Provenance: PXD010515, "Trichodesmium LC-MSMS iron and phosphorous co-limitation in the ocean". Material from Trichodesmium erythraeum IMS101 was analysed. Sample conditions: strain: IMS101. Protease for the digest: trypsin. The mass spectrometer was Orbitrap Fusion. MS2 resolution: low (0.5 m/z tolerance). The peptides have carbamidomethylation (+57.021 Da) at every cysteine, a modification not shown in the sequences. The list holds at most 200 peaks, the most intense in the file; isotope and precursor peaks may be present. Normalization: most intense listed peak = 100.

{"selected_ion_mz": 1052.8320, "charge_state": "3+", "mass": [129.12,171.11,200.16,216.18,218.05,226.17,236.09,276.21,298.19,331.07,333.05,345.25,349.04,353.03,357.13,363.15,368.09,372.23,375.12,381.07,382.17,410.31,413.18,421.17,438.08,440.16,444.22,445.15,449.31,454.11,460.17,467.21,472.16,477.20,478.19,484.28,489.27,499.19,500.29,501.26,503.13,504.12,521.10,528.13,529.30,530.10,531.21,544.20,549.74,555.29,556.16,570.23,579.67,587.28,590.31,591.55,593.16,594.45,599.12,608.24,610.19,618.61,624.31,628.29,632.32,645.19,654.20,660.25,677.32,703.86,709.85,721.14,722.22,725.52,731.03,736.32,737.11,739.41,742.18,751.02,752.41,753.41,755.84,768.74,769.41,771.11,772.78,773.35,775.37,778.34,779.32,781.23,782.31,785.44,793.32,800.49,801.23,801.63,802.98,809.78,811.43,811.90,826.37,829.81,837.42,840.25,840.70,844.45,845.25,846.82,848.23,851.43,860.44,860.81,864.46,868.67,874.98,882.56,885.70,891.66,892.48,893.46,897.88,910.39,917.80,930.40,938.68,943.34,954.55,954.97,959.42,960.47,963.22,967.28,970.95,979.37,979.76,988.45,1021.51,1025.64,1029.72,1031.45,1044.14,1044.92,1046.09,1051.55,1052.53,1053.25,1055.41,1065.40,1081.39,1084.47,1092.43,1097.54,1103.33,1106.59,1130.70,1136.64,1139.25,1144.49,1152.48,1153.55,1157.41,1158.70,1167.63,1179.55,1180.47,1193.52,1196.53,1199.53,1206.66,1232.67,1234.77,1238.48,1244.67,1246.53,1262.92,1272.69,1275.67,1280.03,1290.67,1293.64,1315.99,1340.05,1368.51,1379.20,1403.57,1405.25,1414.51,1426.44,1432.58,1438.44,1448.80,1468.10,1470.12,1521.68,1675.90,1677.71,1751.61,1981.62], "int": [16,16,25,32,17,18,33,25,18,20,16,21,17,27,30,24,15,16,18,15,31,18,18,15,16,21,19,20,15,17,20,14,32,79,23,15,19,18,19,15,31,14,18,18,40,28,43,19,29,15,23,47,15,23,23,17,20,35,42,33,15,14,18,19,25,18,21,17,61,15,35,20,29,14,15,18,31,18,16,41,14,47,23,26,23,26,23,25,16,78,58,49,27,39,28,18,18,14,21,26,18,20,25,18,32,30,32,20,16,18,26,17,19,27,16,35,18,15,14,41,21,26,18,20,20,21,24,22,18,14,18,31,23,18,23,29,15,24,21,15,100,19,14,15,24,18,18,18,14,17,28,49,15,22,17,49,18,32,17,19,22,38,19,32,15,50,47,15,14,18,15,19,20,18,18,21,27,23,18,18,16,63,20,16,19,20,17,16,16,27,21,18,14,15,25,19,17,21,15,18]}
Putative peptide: KFVTNYQSSFSMNTDINNSSLTSINSEK
Reliability: 90%
Modifications: none
Monoisotopic mass: 3155.4717 Da
Precursor mass error: +0.8 ppm
Intensity explained: 15%
Backbone bonds with an ion: 12 of 27
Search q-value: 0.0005
Protein match: Sulfite reductase [ferredoxin] (Tery_3544, Q10YP3)
Protein's organism: Trichodesmium erythraeum
Neutral mass: 3155.474 Da
Residues whose order the peaks leave open: K1-V3, T4-Y6, Q7-S9, F10-M12, D15-I16, N18-L21, S23-I24, S26-K28
Ion assignments:
477.20 → y4
778.34 → y7
1293.64 → y12
677.32 → y6
1179.55 → y11
753.41 → b6
1180.47 → y11 isotope
868.67 → y16 2+
276.21 → y2 or b2
363.15 → y3
590.31 → y5 or b5
478.19 → y4 isotope
811.90 → y15 2+
460.17 → y4-NH3
1521.68 → y14
375.12 → b3
736.32 → b6-NH3
1403.57 → b12-NH3
129.12 → y1-H2O
1055.41 → b9